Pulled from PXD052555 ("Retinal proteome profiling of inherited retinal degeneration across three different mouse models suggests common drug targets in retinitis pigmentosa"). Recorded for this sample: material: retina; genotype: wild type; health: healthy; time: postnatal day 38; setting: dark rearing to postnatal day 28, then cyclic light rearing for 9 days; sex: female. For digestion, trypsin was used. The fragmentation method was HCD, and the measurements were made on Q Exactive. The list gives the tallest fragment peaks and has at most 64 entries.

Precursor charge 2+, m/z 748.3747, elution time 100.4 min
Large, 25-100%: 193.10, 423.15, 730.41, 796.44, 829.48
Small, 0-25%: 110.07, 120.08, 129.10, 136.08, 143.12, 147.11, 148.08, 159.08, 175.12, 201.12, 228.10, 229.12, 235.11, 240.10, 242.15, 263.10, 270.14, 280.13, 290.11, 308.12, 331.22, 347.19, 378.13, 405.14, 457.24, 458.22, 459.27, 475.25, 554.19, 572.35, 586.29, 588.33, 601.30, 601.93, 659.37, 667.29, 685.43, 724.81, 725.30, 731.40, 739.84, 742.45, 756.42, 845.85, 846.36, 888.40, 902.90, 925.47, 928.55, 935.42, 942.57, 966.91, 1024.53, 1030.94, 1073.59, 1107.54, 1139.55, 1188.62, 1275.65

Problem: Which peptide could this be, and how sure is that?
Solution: (cam)-YSDMIVAAIQAEK
How sure: probable, 85%
Other possibilities: -

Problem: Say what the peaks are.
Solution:
129.10: y1-H2O
136.08: imm Y
147.11: y1
193.10: a1
242.15: internal IQ
280.13: a2
290.11: b2-H2O
308.12: b2
347.19: y3
405.14: b3-H2O
423.15: b3
457.24: y4-H2O
458.22: y4-NH3
475.25: y4
554.19: b4
586.29: y11-NH3++
588.33: y5
659.37: y6
730.41: y7
829.48: y8
942.57: y9
1073.59: y10
1188.62: y11
1275.65: y12

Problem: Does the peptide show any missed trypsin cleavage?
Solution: None.

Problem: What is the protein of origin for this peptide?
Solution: Histone H1.0 (H1-0, P10922), residues 28 to 40; it is shared, with other genes numbering 1.

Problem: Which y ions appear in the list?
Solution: y1, y3, y4, y5, y6, y7, y8, y9, y10, y11 and y12.